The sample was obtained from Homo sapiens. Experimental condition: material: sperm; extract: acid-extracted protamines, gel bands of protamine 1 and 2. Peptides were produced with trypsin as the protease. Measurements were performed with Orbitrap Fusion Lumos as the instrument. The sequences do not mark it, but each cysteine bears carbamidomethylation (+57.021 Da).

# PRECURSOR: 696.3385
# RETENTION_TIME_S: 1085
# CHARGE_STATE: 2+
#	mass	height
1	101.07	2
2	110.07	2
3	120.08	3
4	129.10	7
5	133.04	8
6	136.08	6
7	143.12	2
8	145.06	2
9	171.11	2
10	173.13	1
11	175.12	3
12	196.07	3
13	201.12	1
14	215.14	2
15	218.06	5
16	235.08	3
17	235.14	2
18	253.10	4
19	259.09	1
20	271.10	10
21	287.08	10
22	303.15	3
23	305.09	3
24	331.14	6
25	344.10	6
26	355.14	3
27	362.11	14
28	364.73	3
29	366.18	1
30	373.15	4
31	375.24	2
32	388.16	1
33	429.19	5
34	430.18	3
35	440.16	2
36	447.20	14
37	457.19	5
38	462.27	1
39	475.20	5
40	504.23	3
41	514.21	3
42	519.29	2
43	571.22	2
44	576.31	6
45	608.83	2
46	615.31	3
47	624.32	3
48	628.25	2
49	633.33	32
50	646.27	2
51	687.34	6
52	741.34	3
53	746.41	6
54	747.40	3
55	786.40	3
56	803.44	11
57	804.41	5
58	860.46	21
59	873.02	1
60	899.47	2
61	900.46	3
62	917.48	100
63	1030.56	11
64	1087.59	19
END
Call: GSCGIGGGIGGGSSRI (prob. 99%)
Modified residues: only the fixed ones | Formula: C54H94N20O21S | Theoretical neutral mass: 1390.6623 Da | Error: +0.1 ppm | Backbone bonds with an ion: 12 of 15 | Observed mass: 1390.662 Da | Residues the ladder does not order: G1-S2, S14-I16
Fragment assignments:
- 917.48: y11
- 633.33: y7
- 860.46: y10
- 1087.59: y13
- 447.20: a5
- 362.11: b4
- 803.44: y9
- 1030.56: y12
- 287.08: b3-H2O
- 133.04: imm C(cam)
- 687.34: parent-H2O^2+
- 344.10: b4-H2O
- 331.14: internal CGI
- 746.41: y8
- 576.31: y6
- 457.19: b5-H2O
- 218.06: internal CG
- 475.20: b5
- 305.09: b3
- 624.32: y14^2+
- 615.31: y7-H2O
- 741.34: b9-H2O
- 514.21: b6-H2O
- 900.46: y11-NH3
- 899.47: y11-H2O
- 628.25: b8-H2O
- 519.29: y5
- 375.24: y3
- 171.11: internal GI
- 646.27: b8
- 145.06: b2
- 143.12: internal GI-CO
- 462.27: y4
- 388.16: internal CGIG